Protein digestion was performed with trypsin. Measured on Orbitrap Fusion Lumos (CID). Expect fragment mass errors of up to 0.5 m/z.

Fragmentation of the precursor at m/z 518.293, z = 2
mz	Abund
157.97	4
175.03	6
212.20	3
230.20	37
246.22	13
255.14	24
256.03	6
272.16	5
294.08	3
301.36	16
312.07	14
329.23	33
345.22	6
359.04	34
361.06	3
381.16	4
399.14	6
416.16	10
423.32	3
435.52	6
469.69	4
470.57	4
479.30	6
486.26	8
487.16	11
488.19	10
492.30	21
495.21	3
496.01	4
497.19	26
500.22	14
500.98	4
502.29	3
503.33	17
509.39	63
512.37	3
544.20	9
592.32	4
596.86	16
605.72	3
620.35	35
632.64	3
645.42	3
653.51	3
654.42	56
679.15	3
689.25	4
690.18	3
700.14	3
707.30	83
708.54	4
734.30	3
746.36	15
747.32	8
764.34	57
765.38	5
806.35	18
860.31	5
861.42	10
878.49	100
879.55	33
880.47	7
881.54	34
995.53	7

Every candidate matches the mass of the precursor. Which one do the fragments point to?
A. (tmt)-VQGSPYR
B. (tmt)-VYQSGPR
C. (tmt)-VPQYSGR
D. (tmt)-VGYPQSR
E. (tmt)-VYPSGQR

Chosen: B ((tmt)-VYQSGPR).

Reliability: 0.99
Assignments:
175.03  y1
272.16  y2
416.16  y4
544.20  y5
707.30  y6
492.30  b2
620.35  b3
764.34  b5
861.42  b6
157.97  y1-NH3
255.14  y2-NH3
312.07  y3-NH3
399.14  y4-NH3
746.36  b5-H2O
301.36  a1
592.32  a3
329.23  b1 or y3
509.39  prec-H2O++
765.38  b5 iso1